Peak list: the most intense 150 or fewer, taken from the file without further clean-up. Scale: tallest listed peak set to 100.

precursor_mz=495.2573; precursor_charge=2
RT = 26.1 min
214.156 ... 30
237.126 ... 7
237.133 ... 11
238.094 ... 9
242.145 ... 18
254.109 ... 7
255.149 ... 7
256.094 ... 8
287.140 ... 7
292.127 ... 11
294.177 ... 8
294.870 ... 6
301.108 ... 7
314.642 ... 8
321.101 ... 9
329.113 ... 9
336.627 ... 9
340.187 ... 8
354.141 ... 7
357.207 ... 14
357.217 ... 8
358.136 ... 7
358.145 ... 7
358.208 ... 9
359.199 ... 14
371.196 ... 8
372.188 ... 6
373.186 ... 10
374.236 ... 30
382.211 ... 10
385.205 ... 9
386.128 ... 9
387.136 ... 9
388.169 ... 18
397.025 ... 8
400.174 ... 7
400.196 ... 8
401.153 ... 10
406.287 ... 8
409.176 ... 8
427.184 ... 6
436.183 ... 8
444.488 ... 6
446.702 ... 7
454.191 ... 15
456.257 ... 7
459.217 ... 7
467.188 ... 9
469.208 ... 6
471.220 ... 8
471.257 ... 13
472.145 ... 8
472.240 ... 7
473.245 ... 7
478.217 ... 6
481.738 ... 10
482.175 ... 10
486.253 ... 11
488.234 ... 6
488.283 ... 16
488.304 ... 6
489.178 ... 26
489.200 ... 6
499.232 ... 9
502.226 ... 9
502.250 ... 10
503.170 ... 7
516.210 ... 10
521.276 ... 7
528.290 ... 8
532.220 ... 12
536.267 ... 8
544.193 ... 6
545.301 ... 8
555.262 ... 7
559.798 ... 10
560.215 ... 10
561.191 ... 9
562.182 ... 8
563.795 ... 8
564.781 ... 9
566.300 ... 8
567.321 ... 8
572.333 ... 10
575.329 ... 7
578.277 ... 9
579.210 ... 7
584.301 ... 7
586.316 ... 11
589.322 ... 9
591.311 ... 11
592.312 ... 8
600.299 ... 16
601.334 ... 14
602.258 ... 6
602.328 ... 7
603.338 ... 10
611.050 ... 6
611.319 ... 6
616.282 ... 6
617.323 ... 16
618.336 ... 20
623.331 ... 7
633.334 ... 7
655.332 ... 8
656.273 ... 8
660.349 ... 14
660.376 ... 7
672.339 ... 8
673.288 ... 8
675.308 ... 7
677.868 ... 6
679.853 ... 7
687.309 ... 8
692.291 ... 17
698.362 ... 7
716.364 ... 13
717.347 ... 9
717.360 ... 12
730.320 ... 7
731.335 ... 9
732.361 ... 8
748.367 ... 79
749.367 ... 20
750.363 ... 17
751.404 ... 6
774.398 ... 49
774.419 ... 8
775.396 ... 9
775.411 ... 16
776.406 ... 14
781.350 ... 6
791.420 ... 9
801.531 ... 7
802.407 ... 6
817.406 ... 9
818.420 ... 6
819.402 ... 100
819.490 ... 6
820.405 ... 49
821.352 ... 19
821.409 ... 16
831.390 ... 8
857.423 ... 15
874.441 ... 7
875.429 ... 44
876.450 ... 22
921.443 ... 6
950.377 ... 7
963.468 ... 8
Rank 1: (cam)-LAMENNIK, very likely
PTMs: carbamidomethylation on the N-terminus
Monoisotopic mass: 988.5012 Da
Precursor mass error: -1.1 ppm
Intensity explained: 29%
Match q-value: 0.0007
Observed mass: 988.500 Da
Peak annotations: a2 at 214.156, b2 at 242.145, y3-NH3 at 357.217, int(ENN) at 358.136, b3 at 373.186, y3 at 374.236, int(ENNI) at 471.220, y4-NH3 at 471.257, p-H2O²⁺ at 486.253, y4 at 488.283, int(MENN) at 489.178, b4 at 502.226, y5-NH3 at 600.299, b5 at 616.282, y5 at 617.323, b6 at 730.320, y6-NH3 at 731.335, y6 at 748.367, y6+i at 749.367, y7 at 819.402, y7+i at 820.405, y7+2i at 821.409

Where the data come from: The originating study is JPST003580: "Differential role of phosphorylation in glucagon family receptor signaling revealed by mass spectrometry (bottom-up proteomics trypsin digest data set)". Derived from Homo sapiens. Experimental condition: strain: FreeStyle 293-F; material: cells; treatment: vehicle (DMSO); time: 10 min. The sample was digested using trypsin.